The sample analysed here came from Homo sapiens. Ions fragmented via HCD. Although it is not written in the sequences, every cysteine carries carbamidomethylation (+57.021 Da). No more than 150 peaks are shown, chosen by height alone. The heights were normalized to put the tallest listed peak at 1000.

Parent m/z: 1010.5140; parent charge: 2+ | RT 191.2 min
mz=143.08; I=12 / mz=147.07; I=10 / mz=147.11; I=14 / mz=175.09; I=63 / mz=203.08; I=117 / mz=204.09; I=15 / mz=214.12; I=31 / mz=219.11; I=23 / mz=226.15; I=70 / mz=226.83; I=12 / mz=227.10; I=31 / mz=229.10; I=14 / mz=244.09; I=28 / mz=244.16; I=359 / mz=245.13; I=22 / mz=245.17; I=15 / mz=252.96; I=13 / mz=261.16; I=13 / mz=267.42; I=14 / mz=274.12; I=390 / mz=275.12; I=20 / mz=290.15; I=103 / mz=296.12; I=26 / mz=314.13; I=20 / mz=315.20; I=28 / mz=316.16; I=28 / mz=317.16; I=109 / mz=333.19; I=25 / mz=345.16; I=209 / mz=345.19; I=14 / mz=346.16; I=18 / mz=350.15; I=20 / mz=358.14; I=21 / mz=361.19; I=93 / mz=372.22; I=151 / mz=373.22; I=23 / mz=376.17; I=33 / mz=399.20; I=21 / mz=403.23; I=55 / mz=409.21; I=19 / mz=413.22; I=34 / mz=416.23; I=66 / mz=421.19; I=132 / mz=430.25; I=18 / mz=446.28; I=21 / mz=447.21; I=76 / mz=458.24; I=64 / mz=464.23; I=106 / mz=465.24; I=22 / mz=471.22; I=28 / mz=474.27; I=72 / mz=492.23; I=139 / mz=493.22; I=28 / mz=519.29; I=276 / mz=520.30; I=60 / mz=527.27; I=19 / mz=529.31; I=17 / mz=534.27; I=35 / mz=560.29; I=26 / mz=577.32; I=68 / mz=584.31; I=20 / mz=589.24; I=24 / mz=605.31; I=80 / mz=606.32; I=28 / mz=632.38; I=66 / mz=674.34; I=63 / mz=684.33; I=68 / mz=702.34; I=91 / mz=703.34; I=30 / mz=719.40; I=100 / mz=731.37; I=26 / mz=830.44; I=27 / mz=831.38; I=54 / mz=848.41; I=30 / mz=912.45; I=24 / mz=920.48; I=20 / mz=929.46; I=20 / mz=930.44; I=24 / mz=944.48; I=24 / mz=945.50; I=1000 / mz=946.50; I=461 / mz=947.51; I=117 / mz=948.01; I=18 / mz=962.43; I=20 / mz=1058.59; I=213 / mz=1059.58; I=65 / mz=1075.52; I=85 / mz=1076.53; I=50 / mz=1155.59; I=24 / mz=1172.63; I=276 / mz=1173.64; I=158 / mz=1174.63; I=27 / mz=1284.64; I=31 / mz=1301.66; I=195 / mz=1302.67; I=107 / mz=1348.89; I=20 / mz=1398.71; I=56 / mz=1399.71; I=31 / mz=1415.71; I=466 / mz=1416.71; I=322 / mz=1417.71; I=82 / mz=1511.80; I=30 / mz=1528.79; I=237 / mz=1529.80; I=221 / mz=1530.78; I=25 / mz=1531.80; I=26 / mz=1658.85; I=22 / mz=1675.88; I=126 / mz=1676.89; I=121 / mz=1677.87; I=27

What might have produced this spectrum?
MAAAFLNENLPESIFGAPK
Chance of being right: 99%

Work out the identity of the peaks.
int AA (143.08); y1 (147.11); a2 (175.09); b2 (203.08); b2 isotope (204.09); int AAA (214.12); int AF (219.11); y2-H2O (226.15); int PE (227.10); int NE (244.09); y2 (244.16); y2 isotope (245.17); b3 (274.12); b3 isotope (275.12); int AAF (290.15); int PES-H2O (296.12); int PES (314.13); y3 (315.20); a4 (317.16); b4 (345.16); b4 isotope (346.16); int NEN (358.14); int AAAF (361.19); y4 (372.22); y4 isotope (373.22); int AAFL (403.23); a5 (464.23); a5 isotope (465.24); int LNEN (471.22); b5 (492.23); y5 (519.29); y5 isotope (520.30); a6 (577.32); b6 (605.31); b6 isotope (606.32); y6 (632.38); b7-NH3 (702.34); b7-NH3 isotope (703.34); y7 (719.40); y8-H2O (830.44); b8-NH3 (831.38); y9 (945.50); y9 isotope (946.50); y9 2nd isotope (947.51); b9 (962.43); y10 (1058.59); b10 (1075.52); b10 isotope (1076.53); y11-NH3 (1155.59); y11 (1172.63); y11 isotope (1173.64); y11 2nd isotope (1174.63); y12-NH3 (1284.64); y12 (1301.66); y12 isotope (1302.67); y13 (1415.71); y13 isotope (1416.71); y13 2nd isotope (1417.71); y14 (1528.79); y14 isotope (1529.80); y15-NH3 (1658.85); y15 (1675.88); y15 isotope (1676.89)

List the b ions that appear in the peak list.
b2, b3, b4, b5, b6, b9 and b10.

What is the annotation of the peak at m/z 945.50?
m/z 945.50 corresponds to y9, i.e. the last 9 residues (PESIFGAPK), charge 1+.

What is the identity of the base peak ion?
mz=945.50; ion=y9; description=the last 9 residues (PESIFGAPK), charge 1+

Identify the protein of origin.
Splicing factor 3B subunit 3 (SF3B3, Q15393), residues 838 to 856.